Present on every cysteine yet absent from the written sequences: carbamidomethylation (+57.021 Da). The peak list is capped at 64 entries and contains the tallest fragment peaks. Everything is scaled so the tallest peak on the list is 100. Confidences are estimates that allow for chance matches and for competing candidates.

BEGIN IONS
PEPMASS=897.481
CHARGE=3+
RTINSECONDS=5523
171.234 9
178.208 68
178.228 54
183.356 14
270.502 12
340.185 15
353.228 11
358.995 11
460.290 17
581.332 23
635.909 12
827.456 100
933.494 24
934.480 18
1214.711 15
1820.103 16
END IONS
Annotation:
mz,ion
340.19,internal PLE
460.29,y3
581.33,internal PLEAGI
827.46,y14²⁺
933.49,y16²⁺
1214.71,y10
Candidate peptides:
1) LMPLEAGIPDPPNMSAELIQLK(gg)AK - weak, 45%
2) LMPLEAGIPDPPNMSAELIQLKAK(gg) - very weak, 10%

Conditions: Species: Homo sapiens. Sample details: strain: HEK293T; material: cells; extract: K-ε-GG ubiquitin remnant peptide enrichment. Protease for the digest: trypsin. The instrument in this experiment was Orbitrap Fusion Lumos; ions were fragmented by HCD.